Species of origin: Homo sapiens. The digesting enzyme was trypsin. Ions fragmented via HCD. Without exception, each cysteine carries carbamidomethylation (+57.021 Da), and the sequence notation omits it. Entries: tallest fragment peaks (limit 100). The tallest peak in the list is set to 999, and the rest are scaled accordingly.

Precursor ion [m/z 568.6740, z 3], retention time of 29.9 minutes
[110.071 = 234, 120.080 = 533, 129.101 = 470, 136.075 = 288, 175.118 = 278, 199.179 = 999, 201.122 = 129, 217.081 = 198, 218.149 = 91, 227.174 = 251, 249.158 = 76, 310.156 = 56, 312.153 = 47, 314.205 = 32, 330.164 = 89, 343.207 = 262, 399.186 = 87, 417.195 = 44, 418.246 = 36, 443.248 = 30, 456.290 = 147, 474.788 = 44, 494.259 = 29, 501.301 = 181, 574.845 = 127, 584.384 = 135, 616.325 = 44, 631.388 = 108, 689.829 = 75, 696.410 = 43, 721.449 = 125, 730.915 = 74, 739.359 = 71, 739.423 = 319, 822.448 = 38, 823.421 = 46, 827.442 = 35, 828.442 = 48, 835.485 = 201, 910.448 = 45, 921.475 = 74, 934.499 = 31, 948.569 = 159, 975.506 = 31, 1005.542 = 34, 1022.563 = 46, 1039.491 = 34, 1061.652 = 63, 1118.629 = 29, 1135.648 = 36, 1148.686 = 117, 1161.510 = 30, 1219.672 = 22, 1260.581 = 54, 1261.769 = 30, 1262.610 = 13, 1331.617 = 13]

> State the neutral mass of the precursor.
1703.000 Da, where the mass equals 3 times (m/z − 1.00728).

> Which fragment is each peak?
175.118 y1, 343.207 y3, 456.290 y4, 584.384 y5, 721.449 y6, 835.485 y7, 418.246 y7 2+, 948.569 y8, 474.788 y8 2+, 1061.652 y9, 1148.686 y10, 574.845 y10 2+, 1261.769 y11, 631.388 y11 2+, 739.423 y13 2+, 227.174 b2, 314.205 b3, 443.248 b4, 730.915 y13-NH3 2+, 199.179 a2, 201.122 internal-IS, 217.081 internal-SE, 312.153 internal-ISE-H2O, 330.164 internal-ISE, 417.195 internal-SELS, 110.071 H immonium

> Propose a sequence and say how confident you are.
1) LISELSLLNHKLPAR: 0.99

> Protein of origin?
Phosphatidylinositol 4-kinase beta (PI4KB, Q9UBF8), residues 352 to 366.

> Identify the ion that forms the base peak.
m/z 199.179 represents a2, namely the first 2 residues (LI), charge 1+, minus CO.

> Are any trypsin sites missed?
missed=1; after K11.